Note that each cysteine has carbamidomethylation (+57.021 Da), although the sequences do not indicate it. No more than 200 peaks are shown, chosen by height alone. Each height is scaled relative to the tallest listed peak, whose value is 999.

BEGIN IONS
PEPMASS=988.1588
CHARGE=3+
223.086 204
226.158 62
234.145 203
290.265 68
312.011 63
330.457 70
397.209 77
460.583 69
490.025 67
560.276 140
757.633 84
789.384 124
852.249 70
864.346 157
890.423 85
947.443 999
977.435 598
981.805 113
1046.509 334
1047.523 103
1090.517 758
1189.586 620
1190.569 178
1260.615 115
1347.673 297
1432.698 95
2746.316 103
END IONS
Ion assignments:
ion	m/z
y2	234.145
y3	397.209
y4	560.276
y7	789.384
y8	890.423
y9	947.443
y10	1046.509
y13	1347.673
b7	864.346
b8	977.435
b9	1090.517
b10	1189.586
b11	1260.615
What it could be:
* (+42.01)-SGQRDYDIIVAGGGLAGMIVGTSAAYYSK (confidence 90%)
Modifications: acetylation on the N-terminus | Calculated mass: 2961.4542 Da | Mass error: +0.1 ppm | Bonds covered: 13 of 28 | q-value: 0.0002 | Protein match: Putative digeranylgeranylglycerophospholipid reductase (NVIE_012510, A0A060HFV5) | Location: 2-30 | Organism: Nitrososphaera viennensis | Measured neutral mass: 2961.455 Da

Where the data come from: Sampled organism(s): Nitrososphaera viennensis EN76. Experimental condition: strain: EN76; material: cells; treatment: copper limitation (TETA chelator); time: 13 days; extract: TRIzol protein extract. Digestion was done with trypsin. Instrument = Q Exactive Plus. Processing: isotope clusters collapsed and converted to charge 1; other peaks left as measured.